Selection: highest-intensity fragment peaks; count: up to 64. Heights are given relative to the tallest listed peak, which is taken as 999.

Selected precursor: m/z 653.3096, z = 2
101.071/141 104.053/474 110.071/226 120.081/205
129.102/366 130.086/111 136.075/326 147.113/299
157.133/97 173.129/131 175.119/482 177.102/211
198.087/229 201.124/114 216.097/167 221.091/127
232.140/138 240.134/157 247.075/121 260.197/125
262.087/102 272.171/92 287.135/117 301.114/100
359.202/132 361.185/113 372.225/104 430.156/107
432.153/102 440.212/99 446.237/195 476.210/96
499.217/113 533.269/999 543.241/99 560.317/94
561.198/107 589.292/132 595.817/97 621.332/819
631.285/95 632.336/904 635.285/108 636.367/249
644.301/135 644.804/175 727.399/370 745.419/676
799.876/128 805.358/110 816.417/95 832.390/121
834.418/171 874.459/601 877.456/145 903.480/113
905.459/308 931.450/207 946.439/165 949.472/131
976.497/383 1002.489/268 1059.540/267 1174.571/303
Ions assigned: 101.071 -> immonium Q | 104.053 -> immonium M | 129.102 -> a2 | 175.119 -> y1 | 232.140 -> y2 | 240.134 -> b3-CH4SO | 644.301 -> p-H2O++ | 644.804 -> p-NH3++ | 816.417 -> y7 | 931.450 -> y8 | 1002.489 -> y9
Possible sequences:
  VGM[Oxidation]ADEDQIVGR (90%)
Modified residues: oxidation on M3 | Bond coverage: 5 of 11 | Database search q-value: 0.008 | Precursor neutral mass: 1304.605 Da | Residues whose order the peaks leave open: V1-M3, E6-V10

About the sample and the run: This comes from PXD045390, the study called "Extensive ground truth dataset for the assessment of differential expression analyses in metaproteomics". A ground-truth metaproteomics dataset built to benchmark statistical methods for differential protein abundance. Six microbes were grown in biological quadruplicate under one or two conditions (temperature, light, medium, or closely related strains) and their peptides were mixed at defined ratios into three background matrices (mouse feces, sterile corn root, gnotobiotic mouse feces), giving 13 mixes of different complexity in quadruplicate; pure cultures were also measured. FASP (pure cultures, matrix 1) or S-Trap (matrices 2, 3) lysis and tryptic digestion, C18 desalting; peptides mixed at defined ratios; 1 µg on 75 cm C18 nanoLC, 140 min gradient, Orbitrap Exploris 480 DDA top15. The peptides result from digestion with trypsin. Measured on Orbitrap Exploris 480 (HCD).